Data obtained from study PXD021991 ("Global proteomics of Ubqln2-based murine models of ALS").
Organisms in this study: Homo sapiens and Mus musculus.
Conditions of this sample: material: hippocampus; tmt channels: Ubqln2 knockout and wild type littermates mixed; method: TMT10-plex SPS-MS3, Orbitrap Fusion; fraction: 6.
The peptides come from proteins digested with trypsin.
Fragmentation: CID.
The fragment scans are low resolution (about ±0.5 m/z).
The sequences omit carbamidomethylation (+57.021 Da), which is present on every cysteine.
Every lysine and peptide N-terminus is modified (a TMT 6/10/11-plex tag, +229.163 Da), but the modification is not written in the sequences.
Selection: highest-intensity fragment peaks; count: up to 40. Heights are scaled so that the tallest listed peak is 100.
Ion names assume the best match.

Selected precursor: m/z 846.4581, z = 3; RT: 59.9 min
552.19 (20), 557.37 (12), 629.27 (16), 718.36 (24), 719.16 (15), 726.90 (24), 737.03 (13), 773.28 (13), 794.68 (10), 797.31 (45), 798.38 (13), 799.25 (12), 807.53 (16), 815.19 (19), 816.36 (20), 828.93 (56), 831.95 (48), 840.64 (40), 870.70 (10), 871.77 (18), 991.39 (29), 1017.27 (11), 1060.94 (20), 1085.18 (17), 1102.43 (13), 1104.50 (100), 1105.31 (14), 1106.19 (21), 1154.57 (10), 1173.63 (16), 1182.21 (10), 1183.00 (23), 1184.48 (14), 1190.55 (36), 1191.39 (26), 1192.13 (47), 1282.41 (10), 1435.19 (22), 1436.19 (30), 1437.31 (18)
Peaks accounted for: y7+ (797.31); y10+ (1184.48); y16++ (991.39); y18++ (1104.50); b3+ (557.37); b6+ (1102.43); b10++ (726.90); b12++ (870.70); b16++ (1060.94); b18++ (1182.21); precursor-H2O+++ (840.64); y7+ 13C (798.38)
Possible peptides:
* TPESTKPGPVCQPPVSQNR (confident)
Modifications: only the fixed ones | Calculated monoisotopic mass: 2536.3474 Da | Share of listed intensity explained: 35% | Bond coverage: 8 of 18 | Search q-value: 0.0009 | Residues the ladder does not order: P2-E3, S4-K6, P7-P9, C11-Q12, P13-S16, Q17-N18